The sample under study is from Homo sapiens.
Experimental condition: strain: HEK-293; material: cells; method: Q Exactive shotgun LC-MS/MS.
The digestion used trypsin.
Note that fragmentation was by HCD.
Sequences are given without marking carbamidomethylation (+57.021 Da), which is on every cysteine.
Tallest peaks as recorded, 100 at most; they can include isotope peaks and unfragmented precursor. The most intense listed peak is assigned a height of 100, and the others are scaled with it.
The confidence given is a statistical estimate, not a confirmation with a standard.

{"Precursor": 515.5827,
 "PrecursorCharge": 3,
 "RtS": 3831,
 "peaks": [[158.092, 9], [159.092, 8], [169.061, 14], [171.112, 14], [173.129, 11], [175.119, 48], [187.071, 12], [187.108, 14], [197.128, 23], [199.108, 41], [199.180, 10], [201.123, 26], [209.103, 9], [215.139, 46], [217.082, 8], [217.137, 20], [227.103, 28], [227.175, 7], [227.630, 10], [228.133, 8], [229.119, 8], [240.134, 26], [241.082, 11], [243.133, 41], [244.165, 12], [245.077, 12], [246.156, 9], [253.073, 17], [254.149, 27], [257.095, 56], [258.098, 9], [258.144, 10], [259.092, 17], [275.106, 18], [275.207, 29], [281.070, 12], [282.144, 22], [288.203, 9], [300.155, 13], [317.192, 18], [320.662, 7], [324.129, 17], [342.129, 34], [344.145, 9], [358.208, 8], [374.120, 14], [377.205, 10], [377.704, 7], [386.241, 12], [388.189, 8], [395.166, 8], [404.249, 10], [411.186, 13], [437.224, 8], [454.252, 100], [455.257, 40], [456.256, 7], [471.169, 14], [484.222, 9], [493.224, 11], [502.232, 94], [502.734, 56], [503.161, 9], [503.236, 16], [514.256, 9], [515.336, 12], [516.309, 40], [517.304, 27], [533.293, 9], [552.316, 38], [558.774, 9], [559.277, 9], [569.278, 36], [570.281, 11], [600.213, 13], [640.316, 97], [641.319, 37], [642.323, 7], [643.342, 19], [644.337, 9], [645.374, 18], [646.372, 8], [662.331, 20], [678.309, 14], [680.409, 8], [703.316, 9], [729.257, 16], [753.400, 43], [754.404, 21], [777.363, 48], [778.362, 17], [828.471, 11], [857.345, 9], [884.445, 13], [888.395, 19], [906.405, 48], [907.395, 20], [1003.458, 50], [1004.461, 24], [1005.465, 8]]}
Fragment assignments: 454.25: y4, 640.32: y6, 175.12: y1, 753.40: y7, 455.26: y4 M+1, 641.32: y6 M+1, 569.28: y5, 754.40: y7 M+1, 317.19: y3, 324.13: int ADH, 884.45: y8, 570.28: y5 M+1, 377.21: y7^2, 227.63: y4^2, 558.77: y10^2, 158.09: y1-NH3, 559.28: y10^2 M+1, 246.16: y2, 395.17: int ADHA, 437.22: y4-NH3, 642.32: y6 M+2, 456.26: y4 M+2, 320.66: y6^2, 377.70: y7^2 M+1
First choice: M[Oxidation]PAIMTMLADHAAR 0.55; MPAIM[Oxidation]TMLADHAAR 0.45
Source protein: Exportin-1 (XPO1, O14980)
Location: 1-14
Species: Homo sapiens
Measured neutral mass: 1543.726 Da
Likely also present: EGLELPEDEEEKK (3+, m/z 515.58): 187.07: b2, 275.21: y2, 300.16: b3, 404.25: y3, 533.29: y4, 662.33: y5, 777.36: y6, 906.41: y7, 1003.46: y8